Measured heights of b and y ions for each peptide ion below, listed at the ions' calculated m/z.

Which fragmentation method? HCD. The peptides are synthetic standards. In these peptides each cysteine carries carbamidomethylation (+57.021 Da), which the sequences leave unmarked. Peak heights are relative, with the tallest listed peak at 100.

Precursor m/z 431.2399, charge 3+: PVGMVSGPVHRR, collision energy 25
175.119 4 y1
197.128 8 b2
254.150 2 b3
361.214 1 y6++
385.190 1 b4
404.730 3 y7++
454.265 6 y8++
519.785 4 y9++
548.296 100 y10++
559.300 1 b11++
571.291 1 b6
597.830 37 y11++

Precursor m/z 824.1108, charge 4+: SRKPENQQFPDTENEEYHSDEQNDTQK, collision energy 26
147.113 5 y1
244.140 10 b2
275.171 4 y2
356.690 3 b6++
372.235 6 b3
376.219 16 y3
420.720 12 b7++
484.749 37 b8++
491.246 2 y4
558.283 94 b9++
598.331 5 b5
601.258 12 y10++
605.289 3 y5
606.810 5 b10++
664.323 8 b11++
682.789 13 y11++
712.374 5 b6
714.847 2 b12++
726.961 42 y18+++
733.348 3 y6
743.998 7 b18+++
747.311 3 y12++
773.009 3 b19+++
775.984 13 y19+++
779.368 5 b13++
811.351 4 b20+++
811.832 2 y13++
836.390 3 b14++
840.432 5 b7
854.365 2 b21+++
862.390 6 y7
868.853 5 y14++
897.051 1 b22+++
900.911 3 b15++
933.375 2 y15++
965.432 7 b16++
968.491 8 b8
973.408 5 b24+++
974.736 3 y24+++
977.417 4 y8
983.898 10 y16++
1041.412 7 y17++
1046.964 4 b17++
1064.449 12 y9
1089.938 100 y18++
1115.559 14 b9
1163.473 18 y19++
1201.508 4 y10
1227.502 3 y20++
1364.571 2 y11

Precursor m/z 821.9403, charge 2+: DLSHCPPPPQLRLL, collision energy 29
132.102 2 y1
229.118 1 b2
401.287 2 y3
453.209 19 b4
467.298 3 y8++
515.824 8 y9++
613.240 50 b5
664.369 5 y11++
699.851 2 b12++
707.885 6 y12++
710.293 3 b6
739.482 3 y6
756.393 4 b13++
764.427 3 y13++
807.345 3 b7
836.535 8 y7
933.588 15 y8
1030.641 100 y9
1190.671 16 y10

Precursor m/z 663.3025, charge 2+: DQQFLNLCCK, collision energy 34
147.113 11 y1
244.093 92 b2
307.143 62 y2
372.151 44 b3
404.196 2 y6++
467.174 100 y3
519.220 17 b4
580.258 54 y4
632.304 2 b5
694.301 88 y5
807.385 79 y6
859.431 1 b7
954.454 76 y7
1082.512 20 y8

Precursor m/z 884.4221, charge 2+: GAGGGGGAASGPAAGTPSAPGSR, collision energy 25
129.066 1 b2
175.119 4 y1
186.087 1 b3
243.109 2 b4
262.151 2 y2
300.130 3 b5
319.172 2 y3
357.152 6 b6
414.173 3 b7
416.225 85 y4
485.210 16 b8
487.262 12 y5
534.775 1 y12++
556.247 21 b9
563.286 1 y13++
574.294 4 y6
606.802 1 y14++
642.321 3 y15++
643.279 21 b10
671.347 100 y7
677.839 1 y16++
700.301 14 b11
706.350 2 y17++
734.861 5 y18++
763.371 5 y19++
772.395 12 y8
791.882 8 y20++
797.354 2 b12
820.393 17 y21++
829.416 55 y9
855.911 1 y22++
868.391 11 b13
900.453 23 y10
939.428 18 b14
971.490 4 y11
996.449 5 b15
1068.543 40 y12
1097.497 24 b16
1125.565 49 y13
1212.597 54 y14
1281.582 2 b18
1283.634 33 y15
1352.619 17 b19
1354.671 7 y16
1411.692 4 y17
1468.714 2 y18

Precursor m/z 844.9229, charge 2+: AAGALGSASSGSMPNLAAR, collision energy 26
175.119 7 y1
200.103 16 b3
246.156 13 y2
271.140 50 b4
317.193 15 y3
384.224 28 b5
430.277 5 y4
441.246 11 b6
528.278 10 b7
599.315 12 b8
641.373 62 y6
686.347 8 b9
709.856 14 y15++
772.413 19 y7
859.445 18 y8
916.467 46 y9
1003.499 48 y10
1048.473 9 b13
1090.531 81 y11
1161.568 41 y12
1248.600 33 y13
1305.622 100 y14
1418.706 18 y15